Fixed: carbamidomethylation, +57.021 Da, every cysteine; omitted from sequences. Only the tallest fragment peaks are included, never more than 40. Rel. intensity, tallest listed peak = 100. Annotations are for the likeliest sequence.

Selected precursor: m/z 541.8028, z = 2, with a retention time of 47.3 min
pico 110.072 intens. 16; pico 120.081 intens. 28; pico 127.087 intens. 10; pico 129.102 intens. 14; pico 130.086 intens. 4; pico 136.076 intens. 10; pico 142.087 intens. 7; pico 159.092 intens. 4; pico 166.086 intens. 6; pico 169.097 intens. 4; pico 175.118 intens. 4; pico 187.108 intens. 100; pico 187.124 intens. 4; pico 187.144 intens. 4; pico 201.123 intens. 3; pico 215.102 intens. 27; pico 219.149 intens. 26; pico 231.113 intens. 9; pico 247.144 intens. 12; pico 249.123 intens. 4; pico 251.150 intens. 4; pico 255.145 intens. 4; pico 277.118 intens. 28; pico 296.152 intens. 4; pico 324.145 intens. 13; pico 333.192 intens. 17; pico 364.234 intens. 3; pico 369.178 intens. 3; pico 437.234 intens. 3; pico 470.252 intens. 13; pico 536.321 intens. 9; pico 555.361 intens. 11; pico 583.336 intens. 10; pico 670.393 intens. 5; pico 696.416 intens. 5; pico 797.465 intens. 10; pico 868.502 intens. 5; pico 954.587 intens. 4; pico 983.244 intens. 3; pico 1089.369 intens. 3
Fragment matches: 333.192 = y2; 470.252 = y3; 583.336 = y4; 696.416 = y5; 797.465 = y6; 868.502 = y7; 215.102 = b2; 129.102 = y1-18; 130.086 = y1-17; 369.178 = b4-18; 187.108 = a2; 251.150 = int(LH); 296.152 = int(HW-28); 324.145 = int(HW); 364.234 = int(ILH); 110.072 = imm H; 159.092 = imm W
Putative peptide: DVATILHWK
Posterior probability: 99%
Modifications: none | Explained intensity: 56% | Protein match: Beta carbonic anhydrase 1, chloroplastic (BCA1, P27140) | Protein positions: 338-346 | Organism: Arabidopsis thaliana | Precursor neutral mass: 1081.591 Da

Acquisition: Sample: Arabidopsis thaliana. Conditions of this sample: material: seedlings, 3 days old; strain: Col-0; genotype: pACTIN2::FLAG-eL18y transgenic; extract: anti-FLAG immunoprecipitate; method: in-gel digest, nanoLC-MS/MS Q Exactive. Enzyme used for proteolysis: trypsin. Fragmentation mode: HCD.